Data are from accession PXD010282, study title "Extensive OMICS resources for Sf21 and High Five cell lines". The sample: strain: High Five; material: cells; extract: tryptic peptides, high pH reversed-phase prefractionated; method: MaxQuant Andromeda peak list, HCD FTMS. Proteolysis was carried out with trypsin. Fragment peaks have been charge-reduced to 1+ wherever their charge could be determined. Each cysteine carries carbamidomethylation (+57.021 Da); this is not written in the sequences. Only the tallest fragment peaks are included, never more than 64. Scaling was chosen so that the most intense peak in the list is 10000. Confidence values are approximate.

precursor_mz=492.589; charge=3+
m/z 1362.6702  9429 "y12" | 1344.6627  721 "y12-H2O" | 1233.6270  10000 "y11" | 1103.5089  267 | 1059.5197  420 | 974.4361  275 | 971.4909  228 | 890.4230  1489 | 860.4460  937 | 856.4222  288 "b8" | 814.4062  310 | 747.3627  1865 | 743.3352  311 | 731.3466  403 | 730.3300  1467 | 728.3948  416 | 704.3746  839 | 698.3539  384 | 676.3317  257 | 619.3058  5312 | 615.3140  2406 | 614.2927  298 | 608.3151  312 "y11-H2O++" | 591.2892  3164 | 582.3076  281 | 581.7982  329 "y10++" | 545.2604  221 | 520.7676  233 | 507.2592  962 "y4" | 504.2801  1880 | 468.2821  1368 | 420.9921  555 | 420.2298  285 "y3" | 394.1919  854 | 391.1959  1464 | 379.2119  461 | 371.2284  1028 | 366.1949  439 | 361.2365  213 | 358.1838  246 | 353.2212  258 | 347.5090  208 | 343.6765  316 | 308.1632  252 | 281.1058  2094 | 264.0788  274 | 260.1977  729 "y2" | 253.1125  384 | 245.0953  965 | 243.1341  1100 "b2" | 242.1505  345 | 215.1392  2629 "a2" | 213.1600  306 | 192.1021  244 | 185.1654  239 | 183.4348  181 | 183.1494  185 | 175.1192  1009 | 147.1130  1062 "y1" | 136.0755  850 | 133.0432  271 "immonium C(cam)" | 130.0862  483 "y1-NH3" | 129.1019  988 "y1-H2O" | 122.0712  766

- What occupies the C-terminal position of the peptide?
  Residue: lysine (K).

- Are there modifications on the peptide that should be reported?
  No modifications to list.

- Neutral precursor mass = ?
  1474.745 Da, obtained as 3 × (m/z − 1.00728).

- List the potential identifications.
  LEAARDEALSCLK (99%)
Likely co-fragmented peptide: KIEPM(ox)IQDISER (3+, m/z 492.26): y1 at 175.12, b3 at 371.23, y3 at 391.20, b4 at 468.28, y4 at 504.28, b5 at 615.31, y5 at 619.31, y6 at 747.36, y7 at 860.45, b8 at 971.49